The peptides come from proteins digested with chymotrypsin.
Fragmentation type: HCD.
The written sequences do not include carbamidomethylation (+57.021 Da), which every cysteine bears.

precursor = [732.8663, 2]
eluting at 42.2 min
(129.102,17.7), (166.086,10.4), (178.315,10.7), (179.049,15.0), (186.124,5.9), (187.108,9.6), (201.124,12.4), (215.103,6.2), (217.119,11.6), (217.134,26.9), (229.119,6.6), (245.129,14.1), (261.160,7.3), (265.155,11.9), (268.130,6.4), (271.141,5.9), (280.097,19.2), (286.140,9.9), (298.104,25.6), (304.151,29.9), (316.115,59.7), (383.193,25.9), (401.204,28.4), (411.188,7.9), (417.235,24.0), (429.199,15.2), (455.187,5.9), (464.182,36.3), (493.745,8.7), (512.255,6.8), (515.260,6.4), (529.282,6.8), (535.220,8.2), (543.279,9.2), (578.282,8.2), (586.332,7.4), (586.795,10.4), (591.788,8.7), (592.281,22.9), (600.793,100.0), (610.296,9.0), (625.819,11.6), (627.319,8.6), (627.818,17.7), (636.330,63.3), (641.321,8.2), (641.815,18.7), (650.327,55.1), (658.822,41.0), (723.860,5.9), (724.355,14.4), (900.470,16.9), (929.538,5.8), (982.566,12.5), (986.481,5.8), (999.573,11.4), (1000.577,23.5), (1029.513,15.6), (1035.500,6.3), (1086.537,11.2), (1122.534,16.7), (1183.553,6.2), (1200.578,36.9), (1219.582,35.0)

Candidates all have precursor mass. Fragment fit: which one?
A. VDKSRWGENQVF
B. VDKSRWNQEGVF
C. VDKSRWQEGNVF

Answer: C
Matches among the b and y ions: 10 for A, 10 for B and 14 for C.

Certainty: 0.99
Ions assigned:
y1: 166.086
a2: 187.108
b2: 215.103
y2: 265.155
internal GNV: 271.141
b8++: 515.260
b5: 586.332
b10-H2O++: 591.788
b10-NH3++: 592.281
b10++: 600.793
y10++: 625.819
b11-H2O++: 641.321
b11-NH3++: 641.815
b11++: 650.327
prec-H2O++: 723.860
prec-NH3++: 724.355
b7: 900.470
b8: 1029.513
y8: 1035.500
b9: 1086.537
y9: 1122.534
b10-NH3: 1183.553
b10: 1200.578